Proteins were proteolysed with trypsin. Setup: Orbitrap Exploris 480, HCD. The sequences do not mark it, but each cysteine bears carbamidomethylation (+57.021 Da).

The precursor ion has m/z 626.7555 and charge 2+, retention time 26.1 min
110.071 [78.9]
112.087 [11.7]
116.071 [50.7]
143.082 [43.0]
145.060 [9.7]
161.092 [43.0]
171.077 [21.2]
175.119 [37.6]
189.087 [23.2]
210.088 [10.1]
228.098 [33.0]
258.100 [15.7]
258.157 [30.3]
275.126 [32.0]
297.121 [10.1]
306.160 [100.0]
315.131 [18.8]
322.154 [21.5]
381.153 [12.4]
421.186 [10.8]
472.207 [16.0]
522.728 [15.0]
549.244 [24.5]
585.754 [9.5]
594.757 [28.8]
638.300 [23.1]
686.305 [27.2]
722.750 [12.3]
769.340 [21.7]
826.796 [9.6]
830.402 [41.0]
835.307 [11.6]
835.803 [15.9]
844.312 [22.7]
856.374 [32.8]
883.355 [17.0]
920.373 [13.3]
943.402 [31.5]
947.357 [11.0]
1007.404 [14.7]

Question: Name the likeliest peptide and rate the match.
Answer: GSTSSM[+15.9949]HQDMR (99%)

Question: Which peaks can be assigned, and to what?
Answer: y2 at 306.160, imm H at 110.071, y1 at 175.119, b3-H2O at 228.098, y7-CH4SO at 856.374, y8-CH4SO at 943.402, precursor-CH4SO++ at 594.757, y5 at 686.305, y4 at 549.244, y6-CH4SO at 769.340, b4-H2O at 315.131, b9-CH4SO at 883.355, y8 at 1007.404, y7 at 920.373, HQD internal at 381.153, imm R-NH3 at 112.087, b9 at 947.357, y3 at 421.186, b2 at 145.060

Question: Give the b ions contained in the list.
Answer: b2 and b9.